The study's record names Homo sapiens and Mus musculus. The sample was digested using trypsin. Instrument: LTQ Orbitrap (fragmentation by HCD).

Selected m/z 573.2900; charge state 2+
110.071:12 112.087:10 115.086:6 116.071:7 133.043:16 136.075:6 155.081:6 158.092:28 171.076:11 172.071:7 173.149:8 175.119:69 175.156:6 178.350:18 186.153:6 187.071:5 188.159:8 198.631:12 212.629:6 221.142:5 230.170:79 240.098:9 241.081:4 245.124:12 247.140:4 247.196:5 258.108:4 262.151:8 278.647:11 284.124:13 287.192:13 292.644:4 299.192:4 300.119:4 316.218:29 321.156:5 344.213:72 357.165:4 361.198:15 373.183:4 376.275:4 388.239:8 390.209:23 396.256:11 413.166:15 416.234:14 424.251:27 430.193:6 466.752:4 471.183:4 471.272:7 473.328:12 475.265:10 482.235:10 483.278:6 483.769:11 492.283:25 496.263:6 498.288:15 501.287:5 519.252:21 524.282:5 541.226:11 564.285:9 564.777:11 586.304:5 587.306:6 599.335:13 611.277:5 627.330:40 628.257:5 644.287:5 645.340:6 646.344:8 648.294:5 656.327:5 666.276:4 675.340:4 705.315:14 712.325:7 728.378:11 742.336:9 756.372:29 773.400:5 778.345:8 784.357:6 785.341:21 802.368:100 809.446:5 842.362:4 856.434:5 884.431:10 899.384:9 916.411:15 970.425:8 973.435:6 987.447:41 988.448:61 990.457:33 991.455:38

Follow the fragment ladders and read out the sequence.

Given a precursor m/z of 573.2900 and a charge of 2+, the neutral mass equals 1144.565 Da.

With water plus a proton (19.018) as the starting point, the y ladder from the C-terminus reads:
y1 175.119: +156.101 = R
y2 262.151: +87.032 = S
y3 390.209: +128.058 = Q
y4 519.252: +129.043 = E
y5 648.294: +129.042 = E
y6 705.315: +57.021 = G
y7 802.368: +97.053 = P
Remainder from the last y ion to MH+: 343.20 = N with the terminal +229.16

The b series goes from the N-terminus, and its starting value is a proton (1.007):
b1 344.213: +343.206 = N with the terminal +229.16
b3 498.288: +154.075 = possibly G + P (order not shown)
b4 627.330: +129.042 = E
b5 756.372: +129.042 = E
b6 884.431: +128.059 = Q
From the last b ion to the whole peptide (MH+ - H2O): 243.13 = possibly R + S (order not shown)

The peptide in the match is [+229.1629]-NPGEEQSR, at 1144.568 Da by calculation.

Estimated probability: 99%
Fragment ions:
112.09 immonium R-NH3
158.09 y1-NH3
175.12 y1
230.17 intact tag
245.12 y2-NH3
262.15 y2
284.12 int PGE
316.22 a1
344.21 b1
373.18 y3-NH3
390.21 y3
413.17 int PGEE
498.29 b3
519.25 y4
541.23 int PGEEQ
564.29 p-H2O^2
564.78 p-NH3^2
599.34 a4
627.33 b4
628.26 int PGEEQS
648.29 y5
705.32 y6
728.38 a5
756.37 b5
784.36 y7-H2O
785.34 y7-NH3
802.37 y7
856.43 a6
884.43 b6